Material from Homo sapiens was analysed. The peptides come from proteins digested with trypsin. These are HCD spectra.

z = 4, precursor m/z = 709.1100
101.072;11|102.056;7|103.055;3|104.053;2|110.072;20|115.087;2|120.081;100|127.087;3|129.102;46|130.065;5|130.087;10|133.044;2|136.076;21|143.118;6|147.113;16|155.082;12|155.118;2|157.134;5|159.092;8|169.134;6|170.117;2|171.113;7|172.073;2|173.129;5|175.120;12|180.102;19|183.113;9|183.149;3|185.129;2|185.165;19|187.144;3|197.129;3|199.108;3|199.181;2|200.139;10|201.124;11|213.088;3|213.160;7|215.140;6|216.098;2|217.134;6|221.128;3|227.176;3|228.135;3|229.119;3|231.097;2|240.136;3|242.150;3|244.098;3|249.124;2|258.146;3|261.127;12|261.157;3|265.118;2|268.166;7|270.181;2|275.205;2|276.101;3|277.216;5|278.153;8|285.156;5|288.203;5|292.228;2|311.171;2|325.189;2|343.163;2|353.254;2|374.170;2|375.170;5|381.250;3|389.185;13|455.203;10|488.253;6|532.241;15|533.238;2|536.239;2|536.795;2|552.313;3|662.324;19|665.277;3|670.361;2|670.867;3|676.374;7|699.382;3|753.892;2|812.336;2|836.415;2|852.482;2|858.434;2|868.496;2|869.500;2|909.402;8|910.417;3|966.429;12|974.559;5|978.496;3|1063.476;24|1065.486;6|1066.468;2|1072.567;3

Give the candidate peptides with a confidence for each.
IM[+15.9949]QVVDEKLPGLLGNFPGPFEEEMK (confident, 99%)

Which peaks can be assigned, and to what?
101.072 -> Imm-Q | 102.056 -> Imm-E | 104.053 -> Imm-M | 120.081 -> Imm-F | 129.102 -> y1-H2O | 130.087 -> y1-NH3 | 147.113 -> y1 | 197.129 -> b2-CH4SO | 261.127 -> b2 | 268.166 -> internal LPG | 278.153 -> y2 | 285.156 -> internal LGN | 325.189 -> b3-CH4SO | 374.170 -> internal PFE | 375.170 -> internal M[+15.9949]QV | 381.250 -> internal LPGL | 389.185 -> b3 | 455.203 -> y7++ | 488.253 -> b4 | 532.241 -> y9++ | 536.239 -> y4 | 552.313 -> internal PGLLGN | 665.277 -> y5 | 670.361 -> b12++ | 670.867 -> b12++ isotope | 858.434 -> y23+++ | 909.402 -> y7 | 966.429 -> y8 | 1063.476 -> y9 | 1072.567 -> b9

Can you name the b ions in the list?
b2, b3, b4, b9 and b12.

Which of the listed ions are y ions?
y1, y2, y4, y5, y7, y8, y9 and y23.

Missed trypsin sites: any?
Missed sites: 1, after K8.

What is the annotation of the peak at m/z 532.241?
You are looking at y9++ at m/z 532.241, which corresponds to the last 9 residues (PGPFEEEMK), charge 2+.